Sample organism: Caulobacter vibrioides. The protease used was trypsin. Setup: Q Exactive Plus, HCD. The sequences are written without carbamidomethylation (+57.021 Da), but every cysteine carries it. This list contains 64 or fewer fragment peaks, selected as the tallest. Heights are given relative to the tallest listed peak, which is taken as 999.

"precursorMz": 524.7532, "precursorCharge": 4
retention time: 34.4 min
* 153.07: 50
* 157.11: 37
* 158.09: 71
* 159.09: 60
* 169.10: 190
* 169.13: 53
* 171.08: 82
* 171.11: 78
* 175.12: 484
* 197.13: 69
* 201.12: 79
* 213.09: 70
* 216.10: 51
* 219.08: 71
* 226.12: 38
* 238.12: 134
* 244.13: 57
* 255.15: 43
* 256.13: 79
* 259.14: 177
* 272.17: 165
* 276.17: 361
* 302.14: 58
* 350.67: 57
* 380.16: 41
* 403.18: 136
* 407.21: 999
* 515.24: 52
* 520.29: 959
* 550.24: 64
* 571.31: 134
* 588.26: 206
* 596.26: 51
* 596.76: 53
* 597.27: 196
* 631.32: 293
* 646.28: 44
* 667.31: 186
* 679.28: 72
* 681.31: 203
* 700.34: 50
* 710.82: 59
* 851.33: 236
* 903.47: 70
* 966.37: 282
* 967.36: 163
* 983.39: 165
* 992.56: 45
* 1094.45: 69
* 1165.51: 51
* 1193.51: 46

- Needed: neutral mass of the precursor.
  Multiplying (m/z − 1.00728) by 4 gives a neutral mass of 2094.984 Da.

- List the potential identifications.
  1. DMRFEGDDKVPASQLMTR (0.99)

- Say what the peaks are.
  157.11 = y1-H2O | 158.09 = y1-NH3 | 169.10 = int(PA) | 169.13 = int(VP-CO) | 175.12 = y1 | 197.13 = int(VP) | 216.10 = int(SQ) | 219.08 = a2 | 238.12 = int(PAS-H2O) | 244.13 = int(DK) | 256.13 = int(PAS) | 259.14 = y2-NH3 | 276.17 = y2 | 403.18 = b3 | 407.21 = y3 | 520.29 = y4 | 550.24 = b4 | 588.26 = b10-H2O 2+ | 597.27 = b10 2+ | 631.32 = y5-NH3 | 679.28 = b5 | 681.31 = b12 2+ | 851.33 = b7 | 903.47 = y8 | 966.37 = b8 | 1094.45 = b9 | 1193.51 = b10

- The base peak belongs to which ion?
  m/z 407.21, ion y3, the last 3 residues (MTR), charge 1+.

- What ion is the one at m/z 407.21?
  The signal at m/z 407.21 corresponds to y3, namely the last 3 residues (MTR), charge 1+.